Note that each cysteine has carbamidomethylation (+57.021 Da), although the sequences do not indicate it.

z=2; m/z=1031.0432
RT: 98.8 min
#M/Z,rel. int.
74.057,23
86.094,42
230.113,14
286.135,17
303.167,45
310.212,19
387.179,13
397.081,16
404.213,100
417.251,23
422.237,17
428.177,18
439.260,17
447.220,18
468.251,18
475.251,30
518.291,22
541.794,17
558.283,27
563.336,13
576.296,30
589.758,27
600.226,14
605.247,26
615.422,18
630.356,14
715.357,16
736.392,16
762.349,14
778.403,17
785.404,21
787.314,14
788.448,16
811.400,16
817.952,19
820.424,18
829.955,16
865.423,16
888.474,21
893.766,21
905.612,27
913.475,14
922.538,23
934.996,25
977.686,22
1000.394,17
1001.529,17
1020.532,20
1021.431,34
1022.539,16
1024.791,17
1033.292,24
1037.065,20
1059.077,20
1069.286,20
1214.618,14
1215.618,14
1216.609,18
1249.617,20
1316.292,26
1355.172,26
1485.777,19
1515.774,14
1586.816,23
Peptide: FGIVEGLMTTVHSITATQK(fo) - doubtful; else FGIVEGLMTTVHSITAT(fo)QK - doubtful
Localization is not certain.
Peaks accounted for (best match):
86.09  immonium L/I
286.14  y2-NH3+
303.17  y2+
404.21  y3+
417.25  b4+
475.25  y4+
558.28  y5-H2O+
576.30  y5+
820.42  b16-H2O++
913.48  y8+
935.00  b18-H2O++
1022.54  p-NH3++
1214.62  y11+
1215.62  y11+ iso1
1485.78  b14+
1515.77  y14+
1586.82  b15+

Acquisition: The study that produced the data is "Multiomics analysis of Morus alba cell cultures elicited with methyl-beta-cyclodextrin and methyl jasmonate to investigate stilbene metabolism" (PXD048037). The material is from Morus alba. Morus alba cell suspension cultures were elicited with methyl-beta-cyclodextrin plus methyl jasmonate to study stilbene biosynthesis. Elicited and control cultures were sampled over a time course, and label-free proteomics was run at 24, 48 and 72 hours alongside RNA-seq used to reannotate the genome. Recorded for this sample: material: suspension culture cells; extract: total protein, phenol extraction, tryptic digest; time: 24 h. Proteins were subjected to digestion with trypsin. Spectra were acquired by CID fragmentation; the instrument was 6550 iFunnel Q-TOF LC/MS.